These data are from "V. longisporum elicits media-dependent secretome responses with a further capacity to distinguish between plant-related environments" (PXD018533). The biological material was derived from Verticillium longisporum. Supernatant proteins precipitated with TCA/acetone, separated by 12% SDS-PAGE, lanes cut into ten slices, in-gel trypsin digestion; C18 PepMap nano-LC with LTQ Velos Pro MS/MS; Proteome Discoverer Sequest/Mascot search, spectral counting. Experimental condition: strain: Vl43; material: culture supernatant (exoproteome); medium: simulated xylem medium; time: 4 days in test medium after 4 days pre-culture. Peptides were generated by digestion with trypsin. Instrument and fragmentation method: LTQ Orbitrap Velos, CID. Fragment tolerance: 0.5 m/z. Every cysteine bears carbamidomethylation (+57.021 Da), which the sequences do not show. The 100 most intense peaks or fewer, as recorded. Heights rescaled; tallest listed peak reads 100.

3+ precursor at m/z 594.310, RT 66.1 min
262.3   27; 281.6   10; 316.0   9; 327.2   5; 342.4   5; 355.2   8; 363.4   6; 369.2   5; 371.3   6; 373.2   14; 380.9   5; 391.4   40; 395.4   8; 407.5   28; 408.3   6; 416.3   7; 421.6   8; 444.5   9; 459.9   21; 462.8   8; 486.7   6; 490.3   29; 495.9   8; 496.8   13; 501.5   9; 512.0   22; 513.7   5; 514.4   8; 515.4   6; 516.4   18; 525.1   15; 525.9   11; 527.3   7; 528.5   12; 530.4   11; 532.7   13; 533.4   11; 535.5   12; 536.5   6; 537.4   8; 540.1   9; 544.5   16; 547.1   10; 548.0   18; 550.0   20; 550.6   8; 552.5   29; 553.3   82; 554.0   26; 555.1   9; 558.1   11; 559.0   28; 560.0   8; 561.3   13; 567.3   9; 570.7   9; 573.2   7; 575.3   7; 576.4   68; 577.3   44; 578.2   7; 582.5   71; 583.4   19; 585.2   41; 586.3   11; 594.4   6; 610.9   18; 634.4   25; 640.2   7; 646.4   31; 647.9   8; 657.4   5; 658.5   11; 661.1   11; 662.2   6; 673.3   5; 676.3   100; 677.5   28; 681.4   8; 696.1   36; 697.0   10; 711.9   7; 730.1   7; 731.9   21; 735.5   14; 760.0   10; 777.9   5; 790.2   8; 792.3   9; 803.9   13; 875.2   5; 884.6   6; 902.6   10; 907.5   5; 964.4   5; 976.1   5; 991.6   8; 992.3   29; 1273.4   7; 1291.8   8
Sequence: VVDTVAFM(ox)LIDAVESR
Certainty: 0.99
Lower-ranked matches: -
Modified residues: oxidation on M8 | Formula: C78H129N19O26S | Calculated mass: 1779.9077 Da | Backbone bonds with an ion: 12 of 15 | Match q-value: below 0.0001 | Source protein: UVI-1 protein (BN1708_005060, A0A0G4MD48) | Location: 146-161 | Measured neutral mass: 1779.908 Da | Residues whose order the peaks leave open: D3-V5
Fragment ions:
262.3	y2 +SR
391.4	y3 +E
490.3	y4 +V
561.3	y5 +A
676.3	y6 +D
395.4	y7²⁺ +I
902.6	y8 +L
525.1	y9²⁺ +M(ox)
634.4	y11²⁺ +AF
792.3	y14²⁺ +DTV
514.4	b5
585.2	b6 +A
992.3	b9 +FM(ox)L
496.8	b9²⁺
553.3	b10²⁺ +I
610.9	b11²⁺ +D
1291.8	b12 +A
646.4	b12²⁺
696.1	b13²⁺ +V
803.9	b15²⁺ +ES
373.2	y3-H2O
567.3	b6-H2O
586.3	b6+i
677.5	y6+i